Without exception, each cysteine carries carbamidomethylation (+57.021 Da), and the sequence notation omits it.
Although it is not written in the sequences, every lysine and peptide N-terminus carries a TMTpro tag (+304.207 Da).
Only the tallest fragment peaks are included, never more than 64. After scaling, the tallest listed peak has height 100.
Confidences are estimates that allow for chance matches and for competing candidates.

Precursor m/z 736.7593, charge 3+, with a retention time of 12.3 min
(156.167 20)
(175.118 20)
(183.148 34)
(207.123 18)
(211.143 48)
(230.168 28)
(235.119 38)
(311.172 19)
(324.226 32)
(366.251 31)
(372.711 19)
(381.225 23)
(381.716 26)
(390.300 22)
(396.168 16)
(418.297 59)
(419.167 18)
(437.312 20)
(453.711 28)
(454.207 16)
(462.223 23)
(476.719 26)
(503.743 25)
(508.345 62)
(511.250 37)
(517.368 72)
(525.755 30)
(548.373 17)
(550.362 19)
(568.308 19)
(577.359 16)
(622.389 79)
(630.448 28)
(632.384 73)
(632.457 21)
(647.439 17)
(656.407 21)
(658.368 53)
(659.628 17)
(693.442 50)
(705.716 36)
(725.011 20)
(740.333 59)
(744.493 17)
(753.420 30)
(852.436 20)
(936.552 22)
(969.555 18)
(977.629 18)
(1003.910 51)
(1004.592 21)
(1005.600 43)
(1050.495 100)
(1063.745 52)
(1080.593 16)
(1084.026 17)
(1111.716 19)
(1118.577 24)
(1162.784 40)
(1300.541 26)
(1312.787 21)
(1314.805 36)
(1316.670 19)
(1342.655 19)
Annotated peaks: {"y3": 693.442, "y5": 969.555, "b1": 418.297, "b2": 517.368, "b3": 630.448, "b4": 744.493, "b6": 1005.600, "a1": 390.300}
What it could be:
  IVLNFNPHFEIEK 99%
Chemical formula: C92[13C]14H164N20[15N]4O26
Calculated monoisotopic mass: 2207.2600 Da
Precursor error: -1.8 ppm
Matched intensity: 16%
Backbone bonds with an ion: 7 of 12
Protein match: Neuropilin-2 (NRP2, O60462)
Location: 68-80

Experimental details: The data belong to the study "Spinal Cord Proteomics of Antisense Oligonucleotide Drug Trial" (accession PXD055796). Species of origin: Homo sapiens. Sample conditions: run type: fraction series; material: spinal cord tissue; extract: high-pH reversed-phase peptide fraction; fraction: 25. Enzymatic digestion was performed using trypsin. Measured on Orbitrap Astral (HCD).